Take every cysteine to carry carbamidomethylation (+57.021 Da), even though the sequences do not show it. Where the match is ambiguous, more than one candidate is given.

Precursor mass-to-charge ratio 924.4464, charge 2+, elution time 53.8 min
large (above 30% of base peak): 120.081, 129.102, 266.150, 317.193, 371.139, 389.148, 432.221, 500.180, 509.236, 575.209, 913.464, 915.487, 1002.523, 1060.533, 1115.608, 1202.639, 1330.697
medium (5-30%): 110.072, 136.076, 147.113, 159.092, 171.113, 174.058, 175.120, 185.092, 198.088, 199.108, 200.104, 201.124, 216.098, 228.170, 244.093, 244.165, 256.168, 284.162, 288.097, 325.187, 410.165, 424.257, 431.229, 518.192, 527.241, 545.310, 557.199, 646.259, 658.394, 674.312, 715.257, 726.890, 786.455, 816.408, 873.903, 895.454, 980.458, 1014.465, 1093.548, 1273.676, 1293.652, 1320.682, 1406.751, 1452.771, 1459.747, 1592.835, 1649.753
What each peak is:
y1 +R	175.12
y3 +AA	317.19
y4 +D	432.22
y5 +L	545.31
y6 +L	658.39
y7 +Q	786.46
y8 +E	915.49
y9 +S	1002.52
y10 +L	1115.61
y11 +S	1202.64
y12 +A	1273.68
y13 +G	1330.70
y14 +E	1459.75
b1 +[+42.0106]-M	174.06
b2 +N	288.10
b3 +T	389.15
b4 +E	518.19
b5 +G	575.21
b6 +A	646.26
b3-H2O	371.14
b4-H2O	500.18
b5-H2O	557.20
NT-H2O internal	198.09
SL internal	201.12
NT internal	216.10
Candidate peptides: {"[+42.0106]-MNTEGASLSEQLLDAAR": "99%"}
Modifications: acetylation on the N-terminus; Formula: C75H126N22O30S; Calculated monoisotopic mass: 1846.8731 Da; Precursor mass error: +2.8 ppm; Share of listed intensity explained: 51%; Bonds covered: 15 of 16; Source protein: Ankyrin repeat-containing protein YGL242C (YGL242C, P53066); Species: Saccharomyces cerevisiae; Observed mass: 1846.878 Da

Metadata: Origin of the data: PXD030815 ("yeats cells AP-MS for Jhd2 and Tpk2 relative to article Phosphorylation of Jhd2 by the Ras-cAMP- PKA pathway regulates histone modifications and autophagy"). Derived from Saccharomyces cerevisiae. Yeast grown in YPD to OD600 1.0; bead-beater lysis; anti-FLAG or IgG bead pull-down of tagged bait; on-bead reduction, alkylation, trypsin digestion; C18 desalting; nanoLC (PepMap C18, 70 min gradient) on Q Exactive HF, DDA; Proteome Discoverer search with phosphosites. Recorded for this sample: material: affinity-purified protein complexes from cell lysate; medium: YPD rich medium; time: grown to OD600 1.0; extract: anti-FLAG or IgG bead affinity purification, on-bead trypsin digest. Digestion protease: trypsin. Instrument: Q Exactive HF (fragmentation by HCD).